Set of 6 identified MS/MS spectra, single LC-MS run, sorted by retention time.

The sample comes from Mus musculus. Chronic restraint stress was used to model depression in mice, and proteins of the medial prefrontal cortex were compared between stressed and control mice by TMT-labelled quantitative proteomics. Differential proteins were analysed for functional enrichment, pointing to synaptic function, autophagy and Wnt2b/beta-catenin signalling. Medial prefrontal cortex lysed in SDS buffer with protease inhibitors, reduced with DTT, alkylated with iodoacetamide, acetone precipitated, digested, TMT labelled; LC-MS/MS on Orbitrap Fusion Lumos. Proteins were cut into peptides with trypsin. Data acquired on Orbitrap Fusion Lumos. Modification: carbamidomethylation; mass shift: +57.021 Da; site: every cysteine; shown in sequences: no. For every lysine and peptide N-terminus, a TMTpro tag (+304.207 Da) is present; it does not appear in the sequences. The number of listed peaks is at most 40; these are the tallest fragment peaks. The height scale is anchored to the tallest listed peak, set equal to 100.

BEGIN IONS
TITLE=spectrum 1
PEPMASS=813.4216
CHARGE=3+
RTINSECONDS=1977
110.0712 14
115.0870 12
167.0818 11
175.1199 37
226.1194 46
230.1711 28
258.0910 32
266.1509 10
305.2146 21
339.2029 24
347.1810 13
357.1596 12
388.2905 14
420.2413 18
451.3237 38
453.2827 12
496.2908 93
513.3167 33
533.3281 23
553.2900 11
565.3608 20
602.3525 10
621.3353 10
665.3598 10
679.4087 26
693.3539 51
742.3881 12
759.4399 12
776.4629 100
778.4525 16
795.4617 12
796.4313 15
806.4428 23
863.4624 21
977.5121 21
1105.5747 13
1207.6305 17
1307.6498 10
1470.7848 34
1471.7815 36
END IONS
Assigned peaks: 305.2146 is whole tag, 357.1596 is PCV internal, 420.2413 is b1, 451.3237 is y1, 533.3281 is b2, 565.3608 is y2, 665.3598 is a3, 679.4087 is y3, 693.3539 is b3, 759.4399 is y4-NH3, 776.4629 is y4, 778.4525 is a4, 806.4428 is b4, 863.4624 is b5, 977.5121 is b6, 1105.5747 is b7
Suggested sequence: DICIGNQSNPCVPNNK
Certainty: very high
Not ruled out: -

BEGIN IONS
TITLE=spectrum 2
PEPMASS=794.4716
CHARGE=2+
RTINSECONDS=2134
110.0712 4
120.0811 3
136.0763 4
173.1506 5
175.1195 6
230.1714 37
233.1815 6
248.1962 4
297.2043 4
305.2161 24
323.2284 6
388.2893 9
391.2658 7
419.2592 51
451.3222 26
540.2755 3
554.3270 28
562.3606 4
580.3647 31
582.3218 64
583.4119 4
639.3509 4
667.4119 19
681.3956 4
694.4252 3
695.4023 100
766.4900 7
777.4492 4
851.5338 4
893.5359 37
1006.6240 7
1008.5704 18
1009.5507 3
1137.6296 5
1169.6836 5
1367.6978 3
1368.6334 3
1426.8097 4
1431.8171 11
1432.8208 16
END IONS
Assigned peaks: 136.0763 is immonium Y, 305.2161 is whole tag, 391.2658 is a1, 419.2592 is b1, 451.3222 is y1, 554.3270 is a2, 562.3606 is y2-H2O, 580.3647 is y2, 582.3218 is b2, 667.4119 is a3, 695.4023 is b3, 777.4492 is b4-NH3, 893.5359 is b5, 1006.6240 is y6, 1008.5704 is b6, 1137.6296 is b7, 1169.6836 is y7
Suggested sequence: NYIVVDEK
Certainty: very high
Not ruled out: -

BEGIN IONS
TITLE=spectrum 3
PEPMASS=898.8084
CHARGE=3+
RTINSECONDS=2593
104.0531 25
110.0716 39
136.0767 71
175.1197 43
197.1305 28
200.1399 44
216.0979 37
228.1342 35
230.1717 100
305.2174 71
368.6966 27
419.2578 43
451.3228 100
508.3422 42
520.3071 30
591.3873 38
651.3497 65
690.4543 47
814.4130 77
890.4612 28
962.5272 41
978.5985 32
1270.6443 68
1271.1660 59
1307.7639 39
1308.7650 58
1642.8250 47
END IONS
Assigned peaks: 104.0531 is immonium M, 136.0767 is immonium Y, 305.2174 is whole tag, 419.2578 is b1, 451.3228 is y1, 520.3071 is b2, 651.3497 is b3, 814.4130 is b4, 978.5985 is y5, 1307.7639 is y8, 1308.7650 is y8 M+1
Suggested sequence: NTMYMQNTVSLEEELRK
Certainty: high
Not ruled out: -

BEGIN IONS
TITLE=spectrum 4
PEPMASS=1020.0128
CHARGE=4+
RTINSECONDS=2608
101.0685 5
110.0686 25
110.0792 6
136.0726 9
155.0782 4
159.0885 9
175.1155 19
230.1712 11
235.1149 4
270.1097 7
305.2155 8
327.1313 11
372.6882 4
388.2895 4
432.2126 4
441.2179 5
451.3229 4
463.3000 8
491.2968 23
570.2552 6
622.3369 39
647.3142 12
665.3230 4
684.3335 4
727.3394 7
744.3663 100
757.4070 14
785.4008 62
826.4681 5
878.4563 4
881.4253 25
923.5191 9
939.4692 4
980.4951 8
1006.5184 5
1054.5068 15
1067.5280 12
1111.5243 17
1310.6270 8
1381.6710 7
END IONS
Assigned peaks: 270.1097 is PGD internal, 305.2155 is whole tag, 327.1313 is PGDG internal, 372.6882 is y7²⁺, 432.2126 is y8-H2O²⁺, 441.2179 is y8²⁺, 463.3000 is a1, 491.2968 is b1, 570.2552 is PGAQTD internal, 622.3369 is b2, 647.3142 is y6, 727.3394 is y7-NH3, 744.3663 is y7, 757.4070 is a3, 785.4008 is b3, 881.4253 is y8, 939.4692 is b5, 980.4951 is y9, 1054.5068 is b6, 1067.5280 is y10, 1111.5243 is b7, 1310.6270 is y12, 1381.6710 is y13
Suggested sequence: WMYPGDGPLQSNDKEQLQAGWSVHPGAQTDR
Certainty: high
Not ruled out: -

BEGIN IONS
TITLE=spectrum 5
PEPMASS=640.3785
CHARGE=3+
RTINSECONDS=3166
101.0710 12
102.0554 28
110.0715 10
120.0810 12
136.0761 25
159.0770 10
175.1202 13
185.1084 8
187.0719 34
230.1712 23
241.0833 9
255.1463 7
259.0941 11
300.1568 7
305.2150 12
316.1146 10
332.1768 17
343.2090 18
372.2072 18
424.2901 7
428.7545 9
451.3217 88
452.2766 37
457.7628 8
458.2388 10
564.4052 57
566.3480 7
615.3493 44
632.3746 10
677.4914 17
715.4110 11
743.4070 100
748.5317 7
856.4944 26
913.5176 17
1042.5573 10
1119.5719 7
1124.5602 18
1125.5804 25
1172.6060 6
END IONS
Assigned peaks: 101.0710 is immonium Q, 102.0554 is immonium E, 120.0810 is immonium F, 136.0761 is immonium Y, 159.0770 is GE-CO internal, 187.0719 is GE internal, 241.0833 is EE-H2O internal, 259.0941 is EE internal, 300.1568 is LGE internal, 305.2150 is whole tag, 316.1146 is GEE internal, 424.2901 is a1, 451.3217 is y1, 564.4052 is y2, 615.3493 is b2, 677.4914 is y3, 715.4110 is a3, 743.4070 is b3, 748.5317 is y4, 856.4944 is b4, 913.5176 is b5, 1042.5573 is b6
Suggested sequence: FYQLGEEALLK
Certainty: very high
Not ruled out: -

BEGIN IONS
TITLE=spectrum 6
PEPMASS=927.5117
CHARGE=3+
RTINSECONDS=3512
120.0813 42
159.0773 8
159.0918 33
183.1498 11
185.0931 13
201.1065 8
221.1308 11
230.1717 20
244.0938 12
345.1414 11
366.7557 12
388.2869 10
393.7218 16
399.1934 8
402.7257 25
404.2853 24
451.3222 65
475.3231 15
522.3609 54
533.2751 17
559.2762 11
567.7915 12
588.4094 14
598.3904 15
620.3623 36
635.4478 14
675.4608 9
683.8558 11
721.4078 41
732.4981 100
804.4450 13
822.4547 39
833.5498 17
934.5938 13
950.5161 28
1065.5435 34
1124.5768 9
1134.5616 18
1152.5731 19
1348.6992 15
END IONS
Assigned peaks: 120.0813 is immonium F, 159.0918 is immonium W, 244.0938 is QD internal, 345.1414 is TQD internal, 366.7557 is y4²⁺, 404.2853 is b1, 451.3222 is y1, 522.3609 is y2, 620.3623 is b3, 635.4478 is y3, 721.4078 is b4, 732.4981 is y4, 804.4450 is b5-H2O, 822.4547 is b5, 833.5498 is y5, 934.5938 is y6, 950.5161 is b6, 1065.5435 is b7, 1124.5768 is a8, 1134.5616 is b8-H2O, 1152.5731 is b8, 1348.6992 is b10-H2O
Suggested sequence: VSETTQDSLTFFWTTPLAK
Certainty: very high
Not ruled out: -